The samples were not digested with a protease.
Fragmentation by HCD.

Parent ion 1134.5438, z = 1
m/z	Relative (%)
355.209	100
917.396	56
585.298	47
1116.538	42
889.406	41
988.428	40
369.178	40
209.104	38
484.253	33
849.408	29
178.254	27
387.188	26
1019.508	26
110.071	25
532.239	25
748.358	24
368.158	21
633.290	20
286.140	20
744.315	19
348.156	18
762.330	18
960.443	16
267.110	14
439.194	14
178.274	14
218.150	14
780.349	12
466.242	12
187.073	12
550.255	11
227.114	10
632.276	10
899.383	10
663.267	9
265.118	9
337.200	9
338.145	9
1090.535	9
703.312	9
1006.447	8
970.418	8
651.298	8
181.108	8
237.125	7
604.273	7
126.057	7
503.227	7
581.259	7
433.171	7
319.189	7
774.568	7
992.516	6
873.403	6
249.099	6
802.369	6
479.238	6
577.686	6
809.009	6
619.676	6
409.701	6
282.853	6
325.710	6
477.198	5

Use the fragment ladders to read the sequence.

The precursor appears at m/z 1134.5438 with charge 1+; its neutral mass is 1133.537 Da.

y ions in order from the C-terminus, measured from water plus a proton (19.018):
y2 218.150: +199.132 = a gap consistent with A + K
y3 355.209: +137.059 = H
y4 484.253: +129.044 = E
y5 585.298: +101.045 = T
y6 748.358: +163.060 = Y
y7 849.408: +101.050 = T
y9 1019.508: +170.100 = a gap consistent with A + V, or G + L/I
MH+ exceeds the last y ion by 115.04, corresponding to D

b series, N-terminal residue first, counted from a proton (1.007):
b(n) 187.073: +186.066 = a gap consistent with W, or A + D, or E + G
b(n) 286.140: +99.067 = V
b(n) 387.188: +101.048 = T
b(n) 550.255: +163.067 = Y
b(n) 651.298: +101.043 = T
b(n) 780.349: +129.051 = E
b(n) 917.396: +137.047 = H
b(n) 988.428: +71.032 = A
Spacing between the final b ion and MH+ minus water: 128.11 = K

b 187.073 plus y 1019.508 differs from the neutral mass plus two protons by 71.03 = A

Result: DAVTYTEHAK, 1133.535 Da (calculated).

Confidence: 99%
Assigned peaks:
m/z 218.150: y2
m/z 355.209: y3
m/z 484.253: y4
m/z 585.298: y5
m/z 748.358: y6
m/z 849.408: y7
m/z 1019.508: y9
m/z 187.073: b2
m/z 286.140: b3
m/z 387.188: b4
m/z 550.255: b5
m/z 651.298: b6
m/z 780.349: b7
m/z 917.396: b8
m/z 988.428: b9
m/z 337.200: y3-H2O
m/z 466.242: y4-H2O
m/z 532.239: b5-H2O
m/z 633.290: b6-H2O
m/z 762.330: b7-H2O
m/z 899.383: b8-H2O
m/z 970.418: b9-H2O
m/z 889.406: a8
m/z 960.443: a9
m/z 1116.538: precursor-H2O
m/z 181.108: internal HA-CO
m/z 209.104: internal HA
m/z 237.125: internal TY-CO
m/z 249.099: internal EH-H2O
m/z 265.118: internal TY
m/z 267.110: internal EH
m/z 338.145: internal EHA
m/z 368.158: internal TEH
m/z 439.194: internal TEHA
m/z 110.071: H immonium